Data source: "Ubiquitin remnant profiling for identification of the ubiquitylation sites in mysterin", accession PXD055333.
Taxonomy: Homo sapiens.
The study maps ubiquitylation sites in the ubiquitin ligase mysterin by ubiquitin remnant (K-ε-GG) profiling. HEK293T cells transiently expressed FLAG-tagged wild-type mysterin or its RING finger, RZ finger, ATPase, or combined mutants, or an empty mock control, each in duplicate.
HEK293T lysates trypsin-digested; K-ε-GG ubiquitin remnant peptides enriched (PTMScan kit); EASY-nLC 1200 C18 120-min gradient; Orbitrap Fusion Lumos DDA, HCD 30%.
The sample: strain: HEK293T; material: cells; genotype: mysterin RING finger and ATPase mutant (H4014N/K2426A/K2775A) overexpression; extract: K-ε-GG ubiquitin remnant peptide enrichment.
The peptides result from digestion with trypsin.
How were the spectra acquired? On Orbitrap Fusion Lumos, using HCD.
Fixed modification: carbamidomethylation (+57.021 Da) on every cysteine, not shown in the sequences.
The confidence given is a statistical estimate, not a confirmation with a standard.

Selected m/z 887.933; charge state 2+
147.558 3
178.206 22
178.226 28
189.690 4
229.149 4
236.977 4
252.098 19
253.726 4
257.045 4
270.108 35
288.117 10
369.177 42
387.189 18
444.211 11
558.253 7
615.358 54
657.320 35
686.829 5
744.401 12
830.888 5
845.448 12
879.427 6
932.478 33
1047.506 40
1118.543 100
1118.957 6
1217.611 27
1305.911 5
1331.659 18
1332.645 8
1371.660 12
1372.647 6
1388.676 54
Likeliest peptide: [+42.0106]-ASSVGNVADSTEPTK[+114.0429]R [99%]
Modifications: acetylation on the N-terminus and a diglycine remnant of ubiquitin on K15; Calculated monoisotopic mass: 1773.8493 Da; Bond coverage: 10 of 15; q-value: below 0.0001; From protein: UDP-N-acetylglucosamine--peptide N-acetylglucosaminyltransferase 110 kDa subunit (OGT, O15294); Protein positions: 2-17; Measured neutral mass: 1773.851 Da
Interpreted peaks: {"615.358": "y4", "744.401": "y5", "845.448": "y6", "932.478": "y7", "1047.506": "y8", "1118.543": "y9", "1217.611": "y10", "1331.659": "y11", "1388.676": "y12", "288.117": "b3", "387.189": "b4", "444.211": "b5", "558.253": "b6", "657.320": "b7", "1371.660": "y12-NH3", "270.108": "b3-H2O", "369.177": "b4-H2O", "879.427": "precursor-NH3 2+"}